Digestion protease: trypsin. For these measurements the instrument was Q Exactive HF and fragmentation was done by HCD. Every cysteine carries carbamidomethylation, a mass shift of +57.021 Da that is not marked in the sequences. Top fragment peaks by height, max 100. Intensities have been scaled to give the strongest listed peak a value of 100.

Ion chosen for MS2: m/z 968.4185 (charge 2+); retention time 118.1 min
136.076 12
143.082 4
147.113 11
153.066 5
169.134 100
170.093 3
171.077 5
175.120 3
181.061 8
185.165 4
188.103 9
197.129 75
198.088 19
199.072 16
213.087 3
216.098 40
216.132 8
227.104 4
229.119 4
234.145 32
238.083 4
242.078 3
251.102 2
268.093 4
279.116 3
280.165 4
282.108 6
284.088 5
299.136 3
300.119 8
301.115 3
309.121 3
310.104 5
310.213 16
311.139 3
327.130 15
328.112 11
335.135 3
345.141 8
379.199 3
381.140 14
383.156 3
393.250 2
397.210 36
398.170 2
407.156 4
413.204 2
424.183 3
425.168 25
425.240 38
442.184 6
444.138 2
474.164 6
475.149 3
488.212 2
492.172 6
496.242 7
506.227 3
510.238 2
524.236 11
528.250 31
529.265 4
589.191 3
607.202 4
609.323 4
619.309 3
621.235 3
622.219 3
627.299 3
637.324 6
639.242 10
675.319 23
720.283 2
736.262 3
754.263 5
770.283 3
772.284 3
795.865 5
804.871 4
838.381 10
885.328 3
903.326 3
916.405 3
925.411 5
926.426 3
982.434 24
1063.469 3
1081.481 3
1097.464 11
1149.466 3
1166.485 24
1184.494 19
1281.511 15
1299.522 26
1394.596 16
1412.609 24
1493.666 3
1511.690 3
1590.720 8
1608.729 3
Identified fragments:
147.113: y1
234.145: y2
397.210: y3
528.250: y4
675.319: y5
838.381: y6
925.411: y7
982.434: y8
1097.464: y9
1184.494: y10
1299.522: y11
1412.609: y12
1608.729: y14
804.871: y14(2+)
199.072: b2
328.112: b3
425.168: b4
524.236: b5
637.324: b6
216.132: y2-H2O
379.199: y3-H2O
510.238: y4-H2O
1166.485: y10-H2O
1281.511: y11-H2O
1394.596: y12-H2O
1493.666: y13-H2O
1590.720: y14-H2O
795.865: y14-H2O(2+)
181.061: b2-H2O
310.104: b3-H2O
407.156: b4-H2O
506.227: b5-H2O
619.309: b6-H2O
171.077: a2
300.119: a3
496.242: a5
609.323: a6
169.134: internal PV-CO
197.129: internal PV
227.104: internal EP
229.119: internal LD
251.102: internal SY
279.116: internal FM
310.213: internal PVL
311.139: internal YF
398.170: internal SYF
425.240: internal PVLD
627.299: internal PVLDSD
136.076: imm(Y)
Peptide: N[Ammonia-loss]TEPVLDSDGSYFMYSK, low, 50%
Neutral mass: 1934.822 Da